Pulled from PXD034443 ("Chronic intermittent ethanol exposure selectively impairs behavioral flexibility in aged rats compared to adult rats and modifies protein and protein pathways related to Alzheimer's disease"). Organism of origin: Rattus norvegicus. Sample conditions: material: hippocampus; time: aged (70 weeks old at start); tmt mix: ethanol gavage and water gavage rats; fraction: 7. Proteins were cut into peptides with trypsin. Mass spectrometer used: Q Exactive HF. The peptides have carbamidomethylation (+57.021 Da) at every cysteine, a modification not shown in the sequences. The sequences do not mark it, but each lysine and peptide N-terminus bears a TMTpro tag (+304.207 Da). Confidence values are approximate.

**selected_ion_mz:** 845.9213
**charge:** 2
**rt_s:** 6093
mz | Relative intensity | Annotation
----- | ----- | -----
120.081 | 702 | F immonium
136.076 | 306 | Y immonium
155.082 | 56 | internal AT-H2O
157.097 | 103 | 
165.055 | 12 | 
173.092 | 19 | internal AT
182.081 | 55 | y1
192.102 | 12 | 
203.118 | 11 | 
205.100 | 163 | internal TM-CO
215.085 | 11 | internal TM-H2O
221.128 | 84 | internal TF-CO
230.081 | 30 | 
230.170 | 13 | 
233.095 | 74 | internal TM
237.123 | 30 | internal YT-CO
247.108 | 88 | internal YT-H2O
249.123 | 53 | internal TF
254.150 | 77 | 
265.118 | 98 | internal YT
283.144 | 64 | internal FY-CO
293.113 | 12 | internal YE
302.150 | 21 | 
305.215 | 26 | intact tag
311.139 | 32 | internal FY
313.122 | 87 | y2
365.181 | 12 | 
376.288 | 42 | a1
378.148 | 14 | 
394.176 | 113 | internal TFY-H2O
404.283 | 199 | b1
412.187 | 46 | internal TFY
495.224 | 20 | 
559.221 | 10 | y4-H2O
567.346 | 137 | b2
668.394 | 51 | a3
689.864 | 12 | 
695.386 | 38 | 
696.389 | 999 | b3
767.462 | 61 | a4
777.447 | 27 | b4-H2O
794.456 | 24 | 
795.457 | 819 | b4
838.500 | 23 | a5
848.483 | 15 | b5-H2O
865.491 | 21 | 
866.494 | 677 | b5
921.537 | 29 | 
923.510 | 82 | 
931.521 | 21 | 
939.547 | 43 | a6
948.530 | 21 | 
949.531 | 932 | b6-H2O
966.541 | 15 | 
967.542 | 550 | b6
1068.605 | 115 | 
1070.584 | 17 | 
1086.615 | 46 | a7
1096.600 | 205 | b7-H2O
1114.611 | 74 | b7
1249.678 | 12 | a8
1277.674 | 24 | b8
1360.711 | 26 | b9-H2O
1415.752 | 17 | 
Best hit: VYEVATFYTMY [99%]
Calculated monoisotopic mass: 1689.8285 Da | Error: -0.3 ppm | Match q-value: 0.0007 | Precursor neutral mass: 1689.828 Da | Specificity: one end was not made by the enzyme | Order taken from the database: none